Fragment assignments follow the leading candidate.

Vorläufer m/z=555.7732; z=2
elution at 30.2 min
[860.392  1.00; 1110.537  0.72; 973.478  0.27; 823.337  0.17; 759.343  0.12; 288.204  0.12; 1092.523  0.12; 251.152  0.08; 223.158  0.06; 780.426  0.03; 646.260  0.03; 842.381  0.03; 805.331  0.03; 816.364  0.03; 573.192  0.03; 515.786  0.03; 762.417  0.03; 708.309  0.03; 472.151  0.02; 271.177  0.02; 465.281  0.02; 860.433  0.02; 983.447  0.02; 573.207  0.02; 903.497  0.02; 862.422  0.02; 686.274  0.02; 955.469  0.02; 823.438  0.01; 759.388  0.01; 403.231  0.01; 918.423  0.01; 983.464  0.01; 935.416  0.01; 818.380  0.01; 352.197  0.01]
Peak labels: 288.20 -> y2 +IR | 403.23 -> y3 +D | 646.26 -> y4 +Y(ph) | 759.34 -> y5 +L | 860.39 -> y6 +T | 973.48 -> y7 +I | 251.15 -> b2 +HI | 352.20 -> b3 +T | 465.28 -> b4 +L | 708.31 -> b5 +Y(ph) | 823.34 -> b6 +D | 271.18 -> y2-NH3 | 842.38 -> y6-H2O | 955.47 -> y7-H2O | 805.33 -> b6-H2O | 918.42 -> b7-H2O | 223.16 -> a2 | 1110.54 -> precursor | 472.15 -> internal-LY(ph)D | 573.19 -> internal-TLY(ph)D
Candidate peptides:
1. HITLY(ph)DIR (secure, 99%)
Formula: C47H76N13O16P | Explained intensity: 87% | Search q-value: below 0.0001 | From protein: Transcription elongation factor SPT6 (SUPT6H, Q7KZ85) | Location: 1120-1127

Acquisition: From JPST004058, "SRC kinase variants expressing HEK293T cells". In terms of species, the sample is from Homo sapiens. Sample conditions: strain: HEK293T; material: cell lysate; extract: TiO2 phosphopeptide enrichment. The peptides result from digestion with trypsin.